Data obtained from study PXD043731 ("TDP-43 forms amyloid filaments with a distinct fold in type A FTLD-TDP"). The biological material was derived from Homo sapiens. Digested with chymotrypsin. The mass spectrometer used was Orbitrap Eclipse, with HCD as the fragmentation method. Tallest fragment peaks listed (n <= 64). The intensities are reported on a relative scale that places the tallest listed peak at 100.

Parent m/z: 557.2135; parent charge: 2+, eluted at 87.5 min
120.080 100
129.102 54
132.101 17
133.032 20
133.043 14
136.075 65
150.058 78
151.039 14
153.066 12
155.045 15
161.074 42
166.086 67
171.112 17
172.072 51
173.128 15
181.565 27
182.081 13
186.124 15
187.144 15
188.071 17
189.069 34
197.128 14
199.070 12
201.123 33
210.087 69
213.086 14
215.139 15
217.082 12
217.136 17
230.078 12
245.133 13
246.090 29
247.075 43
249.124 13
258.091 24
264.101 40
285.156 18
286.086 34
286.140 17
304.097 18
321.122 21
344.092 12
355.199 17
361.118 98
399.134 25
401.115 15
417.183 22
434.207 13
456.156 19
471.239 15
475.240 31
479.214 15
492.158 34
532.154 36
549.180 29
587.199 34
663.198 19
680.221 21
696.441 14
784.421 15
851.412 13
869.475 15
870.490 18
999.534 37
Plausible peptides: {"GMMNDMIGNM": "almost certain, 99%"}
Modifications: none | Theoretical neutral mass: 1112.4123 Da | Precursor error: +0.1 ppm | Matched intensity: 34% | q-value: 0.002 | Neutral mass: 1112.412 Da | Residues the ladder does not order: G1-M2, M3-D5
Peak annotations:
mz,ion
150.058,y(1)
161.074,a(2)
189.069,b(2)
246.090,y(2)-H2O
247.075,y(2)-NH3
264.101,y(2)
285.156,internal IGN
304.097,y(3)-NH3
321.122,y(3)
361.118,internal MND
417.183,y(4)-NH3
434.207,y(4)
492.158,internal MMND
532.154,b(5)-NH3
549.180,b(5)
663.198,b(6)-NH3
680.221,b(6)